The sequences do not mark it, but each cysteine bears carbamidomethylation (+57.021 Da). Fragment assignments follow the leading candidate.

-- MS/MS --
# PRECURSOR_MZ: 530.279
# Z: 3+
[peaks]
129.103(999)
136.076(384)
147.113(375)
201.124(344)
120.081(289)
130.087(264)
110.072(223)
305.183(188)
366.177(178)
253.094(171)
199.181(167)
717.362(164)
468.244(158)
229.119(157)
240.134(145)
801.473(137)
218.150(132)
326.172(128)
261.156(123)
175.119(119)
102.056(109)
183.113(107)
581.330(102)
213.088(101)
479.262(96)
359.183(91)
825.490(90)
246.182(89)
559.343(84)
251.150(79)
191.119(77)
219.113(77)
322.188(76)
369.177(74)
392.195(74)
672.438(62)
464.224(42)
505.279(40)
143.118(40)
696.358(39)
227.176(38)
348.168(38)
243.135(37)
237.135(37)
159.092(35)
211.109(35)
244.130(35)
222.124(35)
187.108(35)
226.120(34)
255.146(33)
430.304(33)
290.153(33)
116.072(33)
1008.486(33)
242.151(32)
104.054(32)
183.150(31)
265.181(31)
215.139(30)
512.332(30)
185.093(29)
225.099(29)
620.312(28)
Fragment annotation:
147.113,y1
218.150,y2
305.183,y3
468.244,y4
581.330,y5
696.358,y6
227.176,b2
479.262,b4
240.134,b4²⁺
129.103,y1-H2O
130.087,y1-NH3
201.124,y2-NH3
199.181,a2
366.177,internal LDH
102.056,E immonium
110.072,H immonium
136.076,Y immonium
Rank 1: LLDHLTEADLYSAK (prob. 99%)
Explained intensity: 55% | Bond coverage: 8 of 13 | Taxon: Neurospora crassa | Observed mass: 1587.815 Da | Residues whose order the peaks leave open: D3-H4, L5-A8

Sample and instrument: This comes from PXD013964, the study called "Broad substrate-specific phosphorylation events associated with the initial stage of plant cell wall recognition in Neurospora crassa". Taxonomy: Neurospora crassa. Recorded for this sample: strain: FGSC 2489; genotype: wild type; medium: Vogel's salts, pre-grown on 2% sucrose; treatment: cellobiose; dose: 0.5%; time: 2 minute. Peptides were generated by digestion with trypsin. Instrument used: Q Exactive.